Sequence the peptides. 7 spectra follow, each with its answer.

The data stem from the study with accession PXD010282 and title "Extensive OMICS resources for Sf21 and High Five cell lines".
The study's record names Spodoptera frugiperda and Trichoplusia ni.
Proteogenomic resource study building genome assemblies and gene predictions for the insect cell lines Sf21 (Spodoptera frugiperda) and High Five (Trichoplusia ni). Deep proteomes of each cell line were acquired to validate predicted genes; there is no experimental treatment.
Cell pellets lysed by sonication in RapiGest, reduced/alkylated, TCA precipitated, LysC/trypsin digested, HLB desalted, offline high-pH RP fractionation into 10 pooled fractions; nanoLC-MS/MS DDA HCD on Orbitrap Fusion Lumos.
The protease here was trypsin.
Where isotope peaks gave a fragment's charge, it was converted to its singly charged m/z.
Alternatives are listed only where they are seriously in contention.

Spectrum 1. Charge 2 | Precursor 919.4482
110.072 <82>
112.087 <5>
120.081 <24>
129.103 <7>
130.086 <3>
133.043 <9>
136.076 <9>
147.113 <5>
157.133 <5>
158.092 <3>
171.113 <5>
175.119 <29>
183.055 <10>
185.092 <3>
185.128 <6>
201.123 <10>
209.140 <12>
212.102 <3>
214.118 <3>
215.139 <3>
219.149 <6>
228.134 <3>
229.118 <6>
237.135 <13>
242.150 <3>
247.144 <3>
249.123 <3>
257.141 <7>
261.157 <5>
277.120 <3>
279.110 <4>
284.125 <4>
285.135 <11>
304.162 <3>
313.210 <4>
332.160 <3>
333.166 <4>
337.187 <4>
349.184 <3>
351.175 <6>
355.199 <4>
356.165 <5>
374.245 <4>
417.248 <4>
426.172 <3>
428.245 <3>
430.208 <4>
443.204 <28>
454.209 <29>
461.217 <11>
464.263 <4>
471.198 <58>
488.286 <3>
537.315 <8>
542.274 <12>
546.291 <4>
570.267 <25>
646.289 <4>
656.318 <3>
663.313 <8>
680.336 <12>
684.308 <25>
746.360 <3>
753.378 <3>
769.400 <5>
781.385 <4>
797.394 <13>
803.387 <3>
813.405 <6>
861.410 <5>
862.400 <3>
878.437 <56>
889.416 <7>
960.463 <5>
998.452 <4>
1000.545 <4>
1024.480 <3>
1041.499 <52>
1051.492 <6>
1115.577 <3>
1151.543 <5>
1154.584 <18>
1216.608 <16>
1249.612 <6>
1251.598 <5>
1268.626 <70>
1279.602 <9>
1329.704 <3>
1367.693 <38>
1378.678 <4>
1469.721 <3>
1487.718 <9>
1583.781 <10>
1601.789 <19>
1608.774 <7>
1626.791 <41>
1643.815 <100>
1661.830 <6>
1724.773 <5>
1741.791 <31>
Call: DAFHVNIYPTPAYSSR [high]
Labelled peaks:
110.072 → imm H
112.087 → imm R-NH3
120.081 → imm F
136.076 → imm Y
158.092 → y1-NH3
175.119 → y1
209.140 → int(HV-CO)
214.118 → int(VN)
228.134 → int(NI)
237.135 → int(HV)
257.141 → int(FH-CO)
285.135 → int(FH)
332.160 → y3-NH3
349.184 → y3
351.175 → int(HVN)
443.204 → a4
464.263 → int(HVNI)
471.198 → b4
542.274 → a5
570.267 → b5
656.318 → a6
663.313 → y6-NH3
680.336 → y6
684.308 → b6
769.400 → a7
781.385 → y7
797.394 → b7
861.410 → y8-NH3
878.437 → y8
960.463 → b8
1024.480 → y9-NH3
1041.499 → y9
1154.584 → y10
1251.598 → y11-NH3
1268.626 → y11
1367.693 → y12
1487.718 → y13-NH3

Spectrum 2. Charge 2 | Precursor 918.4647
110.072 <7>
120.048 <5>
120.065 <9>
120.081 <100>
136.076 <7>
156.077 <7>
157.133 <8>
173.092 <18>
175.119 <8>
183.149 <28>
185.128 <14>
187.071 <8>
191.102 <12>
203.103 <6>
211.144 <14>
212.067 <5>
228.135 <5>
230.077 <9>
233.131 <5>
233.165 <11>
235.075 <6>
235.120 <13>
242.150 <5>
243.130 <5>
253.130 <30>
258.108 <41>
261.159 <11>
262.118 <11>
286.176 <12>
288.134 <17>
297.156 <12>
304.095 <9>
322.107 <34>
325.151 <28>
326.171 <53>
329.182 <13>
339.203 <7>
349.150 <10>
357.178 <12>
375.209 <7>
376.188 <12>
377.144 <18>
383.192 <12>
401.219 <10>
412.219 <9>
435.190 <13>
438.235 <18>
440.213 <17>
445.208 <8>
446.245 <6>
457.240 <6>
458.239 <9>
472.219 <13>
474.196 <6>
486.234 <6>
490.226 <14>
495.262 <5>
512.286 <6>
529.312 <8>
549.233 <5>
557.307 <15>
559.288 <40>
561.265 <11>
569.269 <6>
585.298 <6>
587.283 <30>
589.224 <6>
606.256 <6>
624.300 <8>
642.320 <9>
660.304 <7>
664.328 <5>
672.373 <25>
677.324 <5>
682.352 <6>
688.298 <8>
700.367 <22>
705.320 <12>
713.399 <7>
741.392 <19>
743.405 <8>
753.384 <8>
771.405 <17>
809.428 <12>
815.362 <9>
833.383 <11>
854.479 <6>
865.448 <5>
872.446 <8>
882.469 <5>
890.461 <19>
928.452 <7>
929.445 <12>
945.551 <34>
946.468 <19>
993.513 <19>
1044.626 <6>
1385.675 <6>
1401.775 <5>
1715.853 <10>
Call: SSM(+15.99)INGVQLPIDGGFLAT [high]
Labelled peaks:
120.065 → y1
120.081 → imm F
173.092 → y2-H2O
191.102 → y2
230.077 → int(DGG)
258.108 → b3-CH4SO
262.118 → int(GGF)
286.176 → y3-H2O
304.095 → b3-H2O
322.107 → b3
326.171 → int(PID)
339.203 → int(QLP)
377.144 → int(DGGF)
383.192 → int(PIDG)
435.190 → b4
440.213 → int(PIDGG)
549.233 → b5
587.283 → int(PIDGGF)
589.224 → b6-NH3
606.256 → b6
677.324 → a7
688.298 → b7-NH3
705.320 → b7
833.383 → b8
872.446 → y9-H2O
882.469 → b9-CH4SO
890.461 → y9
928.452 → b9-H2O
929.445 → b9-NH3
946.468 → b9
1385.675 → b14

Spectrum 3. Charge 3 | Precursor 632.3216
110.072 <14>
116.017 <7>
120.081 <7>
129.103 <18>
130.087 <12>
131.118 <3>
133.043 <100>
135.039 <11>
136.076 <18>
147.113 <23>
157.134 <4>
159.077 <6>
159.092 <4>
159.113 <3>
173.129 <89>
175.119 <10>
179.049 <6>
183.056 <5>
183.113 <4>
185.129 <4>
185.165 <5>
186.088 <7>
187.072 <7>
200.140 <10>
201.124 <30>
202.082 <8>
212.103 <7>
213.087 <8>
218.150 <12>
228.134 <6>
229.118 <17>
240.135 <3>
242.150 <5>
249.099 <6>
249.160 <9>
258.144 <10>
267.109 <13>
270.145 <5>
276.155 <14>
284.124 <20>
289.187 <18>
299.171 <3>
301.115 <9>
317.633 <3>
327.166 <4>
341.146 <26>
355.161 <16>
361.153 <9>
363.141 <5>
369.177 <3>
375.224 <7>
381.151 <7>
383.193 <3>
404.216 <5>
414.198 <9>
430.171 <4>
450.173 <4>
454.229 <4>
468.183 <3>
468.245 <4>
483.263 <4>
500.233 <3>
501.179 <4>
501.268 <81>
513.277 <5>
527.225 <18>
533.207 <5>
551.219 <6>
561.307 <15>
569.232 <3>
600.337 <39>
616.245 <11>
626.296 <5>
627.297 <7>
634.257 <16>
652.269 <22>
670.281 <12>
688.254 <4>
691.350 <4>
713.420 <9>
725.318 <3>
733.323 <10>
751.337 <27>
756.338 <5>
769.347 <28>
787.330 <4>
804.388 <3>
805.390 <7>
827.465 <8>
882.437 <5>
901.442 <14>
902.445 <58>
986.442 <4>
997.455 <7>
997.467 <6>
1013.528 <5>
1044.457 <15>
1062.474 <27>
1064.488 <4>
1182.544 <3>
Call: EHNSTTVIDANIVPDAAK [high]
Labelled peaks:
110.072 → imm H
129.103 → y1-H2O
130.087 → y1-NH3
147.113 → y1
200.140 → y2-H2O
201.124 → y2-NH3
218.150 → y2
249.099 → b2-H2O
267.109 → b2
284.124 → int(PDA)
289.187 → y3
299.171 → int(ANI)
301.115 → int(DAN)
355.161 → int(PDAA)
363.141 → b3-H2O
381.151 → b3
383.193 → int(VPDA)
404.216 → y4
414.198 → int(IDAN)
450.173 → b4-H2O
468.183 → b4
501.268 → y5
551.219 → b5-H2O
569.232 → b5
600.337 → y6
652.269 → b6-H2O
670.281 → b6
713.420 → y7
751.337 → b7-H2O
769.347 → b7
827.465 → y8
882.437 → b8
997.455 → b9
1013.528 → y10
1182.544 → b11

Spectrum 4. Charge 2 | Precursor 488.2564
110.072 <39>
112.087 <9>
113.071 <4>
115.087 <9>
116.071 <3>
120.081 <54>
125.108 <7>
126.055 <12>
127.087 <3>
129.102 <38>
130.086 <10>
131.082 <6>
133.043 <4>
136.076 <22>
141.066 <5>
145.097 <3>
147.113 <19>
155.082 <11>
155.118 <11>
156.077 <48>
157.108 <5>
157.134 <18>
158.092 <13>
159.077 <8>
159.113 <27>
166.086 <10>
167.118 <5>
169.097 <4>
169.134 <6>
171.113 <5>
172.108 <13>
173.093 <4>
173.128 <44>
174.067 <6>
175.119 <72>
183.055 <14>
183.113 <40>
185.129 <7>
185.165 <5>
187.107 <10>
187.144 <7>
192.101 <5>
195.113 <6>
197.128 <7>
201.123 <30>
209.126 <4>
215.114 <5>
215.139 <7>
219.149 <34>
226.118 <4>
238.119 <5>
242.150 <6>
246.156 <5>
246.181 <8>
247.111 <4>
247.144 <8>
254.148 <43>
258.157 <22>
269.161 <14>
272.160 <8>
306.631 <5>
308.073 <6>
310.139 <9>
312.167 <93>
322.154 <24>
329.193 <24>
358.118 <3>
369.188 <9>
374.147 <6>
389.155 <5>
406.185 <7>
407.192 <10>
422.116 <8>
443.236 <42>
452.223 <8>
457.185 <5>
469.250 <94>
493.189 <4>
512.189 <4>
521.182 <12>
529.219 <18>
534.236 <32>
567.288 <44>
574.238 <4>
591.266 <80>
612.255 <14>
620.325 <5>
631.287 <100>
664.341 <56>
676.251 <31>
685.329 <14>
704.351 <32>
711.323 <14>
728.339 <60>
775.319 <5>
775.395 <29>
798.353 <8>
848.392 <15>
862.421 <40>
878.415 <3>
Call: LSALGQC(+57.02)AR [high]
Labelled peaks:
112.087 → imm R-NH3
133.043 → imm C(cam)
157.108 → y1-H2O
158.092 → y1-NH3
173.128 → a2
175.119 → y1
183.113 → b2-H2O
201.123 → b2
242.150 → int(ALG)
246.156 → y2
254.148 → b3-H2O
272.160 → b3
406.185 → y3
574.238 → y5-NH3
591.266 → y5
704.351 → y6
775.395 → y7
862.421 → y8

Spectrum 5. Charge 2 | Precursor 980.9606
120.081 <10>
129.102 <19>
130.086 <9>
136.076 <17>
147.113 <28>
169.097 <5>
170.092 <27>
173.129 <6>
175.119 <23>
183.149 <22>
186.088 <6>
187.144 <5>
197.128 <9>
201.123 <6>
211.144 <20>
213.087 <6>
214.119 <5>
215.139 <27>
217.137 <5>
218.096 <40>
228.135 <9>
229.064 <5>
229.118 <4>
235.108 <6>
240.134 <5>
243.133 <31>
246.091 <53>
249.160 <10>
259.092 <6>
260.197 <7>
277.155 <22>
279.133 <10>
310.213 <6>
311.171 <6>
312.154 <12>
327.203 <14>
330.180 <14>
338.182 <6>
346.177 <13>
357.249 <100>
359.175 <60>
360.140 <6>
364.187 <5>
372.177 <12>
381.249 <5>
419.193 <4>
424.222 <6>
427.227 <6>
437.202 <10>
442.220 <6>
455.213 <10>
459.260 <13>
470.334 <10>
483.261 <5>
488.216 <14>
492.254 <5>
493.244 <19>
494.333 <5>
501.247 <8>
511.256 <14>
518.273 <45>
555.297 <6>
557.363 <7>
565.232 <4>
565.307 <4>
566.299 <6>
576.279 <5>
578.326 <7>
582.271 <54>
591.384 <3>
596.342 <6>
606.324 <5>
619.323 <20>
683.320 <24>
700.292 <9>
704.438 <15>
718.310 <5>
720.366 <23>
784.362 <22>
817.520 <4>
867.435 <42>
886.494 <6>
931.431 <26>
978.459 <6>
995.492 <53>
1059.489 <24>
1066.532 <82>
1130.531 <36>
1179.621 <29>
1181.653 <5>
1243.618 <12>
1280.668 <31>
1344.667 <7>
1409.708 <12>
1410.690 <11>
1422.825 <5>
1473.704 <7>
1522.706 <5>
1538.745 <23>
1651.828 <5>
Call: NMLEETLAQFTTPM(+15.99)YR [high]
Labelled peaks:
120.081 → imm F
136.076 → imm Y
175.119 → y1
218.096 → a2
229.064 → b2-NH3
246.091 → b2
338.182 → y2
359.175 → b3
360.140 → int(EET)
372.177 → int(LEE)
488.216 → b4
518.273 → y4-CH4SO
582.271 → y4
619.323 → y5-CH4SO
683.320 → y5
700.292 → b6-H2O
718.310 → b6
720.366 → y6-CH4SO
784.362 → y6
867.435 → y7-CH4SO
931.431 → y7
995.492 → y8-CH4SO
1059.489 → y8
1066.532 → y9-CH4SO
1130.531 → y9
1179.621 → y10-CH4SO
1243.618 → y10
1280.668 → y11-CH4SO
1344.667 → y11
1409.708 → y12-CH4SO
1473.704 → y12
1538.745 → y13-CH4SO
1651.828 → y14-CH4SO

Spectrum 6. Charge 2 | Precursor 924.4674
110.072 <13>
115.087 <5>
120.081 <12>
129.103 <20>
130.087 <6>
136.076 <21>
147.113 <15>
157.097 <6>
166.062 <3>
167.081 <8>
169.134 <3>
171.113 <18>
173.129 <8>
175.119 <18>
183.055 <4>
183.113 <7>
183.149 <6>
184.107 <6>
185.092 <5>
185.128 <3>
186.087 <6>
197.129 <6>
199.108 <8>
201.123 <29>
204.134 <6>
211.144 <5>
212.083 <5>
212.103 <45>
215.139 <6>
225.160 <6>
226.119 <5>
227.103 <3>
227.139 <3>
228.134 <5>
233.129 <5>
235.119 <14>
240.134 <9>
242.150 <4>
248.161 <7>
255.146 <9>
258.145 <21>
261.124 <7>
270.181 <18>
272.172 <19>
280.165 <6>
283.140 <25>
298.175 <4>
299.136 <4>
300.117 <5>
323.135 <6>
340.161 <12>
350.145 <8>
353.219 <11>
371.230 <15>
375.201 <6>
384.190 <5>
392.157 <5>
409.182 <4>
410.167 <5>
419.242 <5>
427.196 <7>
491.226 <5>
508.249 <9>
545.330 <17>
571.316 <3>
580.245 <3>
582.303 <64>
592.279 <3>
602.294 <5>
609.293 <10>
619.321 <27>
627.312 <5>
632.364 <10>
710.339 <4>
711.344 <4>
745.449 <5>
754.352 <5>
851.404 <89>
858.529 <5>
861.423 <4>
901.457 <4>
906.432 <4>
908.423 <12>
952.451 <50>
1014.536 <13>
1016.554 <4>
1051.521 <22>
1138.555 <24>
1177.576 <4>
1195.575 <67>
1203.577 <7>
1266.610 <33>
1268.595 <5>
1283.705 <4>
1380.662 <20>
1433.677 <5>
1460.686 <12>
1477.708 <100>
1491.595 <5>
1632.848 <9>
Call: LGVTPNAGSVTPGDYFPR [high]
Labelled peaks:
120.081 → imm F
129.103 → int(GV-CO)
136.076 → imm Y
157.097 → int(GV)
171.113 → b2
173.129 → int(VT-CO)
175.119 → y1
183.113 → int(VT-H2O)
184.107 → int(PN-CO)
186.087 → int(NA)
199.108 → int(TP)
201.123 → int(VT)
212.103 → int(PN)
240.134 → int(GVT-H2O)
255.146 → y2-NH3
258.145 → int(GVT)
270.181 → b3
272.172 → y2
280.165 → int(VTP-H2O)
283.140 → int(PNA)
298.175 → int(VTP)
340.161 → int(PNAG)
353.219 → b4-H2O
371.230 → b4
384.190 → int(TPNA)
419.242 → y3
427.196 → int(PNAGS)
582.303 → y4
754.352 → y6
851.404 → y7
952.451 → y8
1051.521 → y9
1138.555 → y10
1195.575 → y11
1380.662 → y13
1460.686 → y14-NH3
1477.708 → y14

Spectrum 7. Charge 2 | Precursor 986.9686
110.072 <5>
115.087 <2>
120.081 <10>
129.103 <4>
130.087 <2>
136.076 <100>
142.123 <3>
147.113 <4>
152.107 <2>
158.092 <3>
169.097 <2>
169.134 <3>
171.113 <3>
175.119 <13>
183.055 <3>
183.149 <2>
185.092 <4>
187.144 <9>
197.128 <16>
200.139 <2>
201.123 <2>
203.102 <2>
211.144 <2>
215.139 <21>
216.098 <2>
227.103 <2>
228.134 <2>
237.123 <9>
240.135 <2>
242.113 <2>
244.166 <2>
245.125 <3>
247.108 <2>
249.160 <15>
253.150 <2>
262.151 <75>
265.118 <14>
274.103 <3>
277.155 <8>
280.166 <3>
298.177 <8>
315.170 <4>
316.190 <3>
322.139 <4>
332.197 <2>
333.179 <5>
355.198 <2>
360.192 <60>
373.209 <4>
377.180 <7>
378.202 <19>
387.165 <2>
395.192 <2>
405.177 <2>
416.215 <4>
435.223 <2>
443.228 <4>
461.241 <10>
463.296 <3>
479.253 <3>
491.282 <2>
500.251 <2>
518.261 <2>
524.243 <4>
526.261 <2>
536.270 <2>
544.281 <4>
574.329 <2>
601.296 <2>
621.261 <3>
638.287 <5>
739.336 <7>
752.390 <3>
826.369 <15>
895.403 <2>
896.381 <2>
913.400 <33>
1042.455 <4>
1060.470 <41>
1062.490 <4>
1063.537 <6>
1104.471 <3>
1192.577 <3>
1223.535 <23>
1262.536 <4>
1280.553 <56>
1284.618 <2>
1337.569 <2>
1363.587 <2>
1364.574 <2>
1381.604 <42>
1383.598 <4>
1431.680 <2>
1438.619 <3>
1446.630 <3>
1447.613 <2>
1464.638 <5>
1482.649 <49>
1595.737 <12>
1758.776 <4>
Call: LTYLTTGYFSSTNFDSR [high]
Labelled peaks:
120.081 → imm F
136.076 → imm Y
158.092 → y1-NH3
175.119 → y1
185.092 → int(TT-H2O)
187.144 → a2
197.128 → b2-H2O
203.102 → int(TT)
215.139 → b2
216.098 → int(TN)
237.123 → int(TY-CO)
245.125 → y2-NH3
247.108 → int(TY-H2O)
249.160 → int(YL-CO)
262.151 → y2
265.118 → int(TY)
277.155 → int(YL)
322.139 → int(TGY)
360.192 → b3-H2O
373.209 → int(LTTG)
377.180 → y3
378.202 → b3
479.253 → int(TYLT)
491.282 → b4
524.243 → y4
574.329 → b5-H2O
621.261 → y5-NH3
638.287 → y5
739.336 → y6
826.369 → y7
896.381 → y8-NH3
913.400 → y8
1042.455 → y9-H2O
1060.470 → y9
1223.535 → y10
1262.536 → y11-H2O
1280.553 → y11
1363.587 → y12-H2O
1364.574 → y12-NH3
1381.604 → y12
1431.680 → b13-H2O
1464.638 → y13-H2O
1482.649 → y13
1595.737 → y14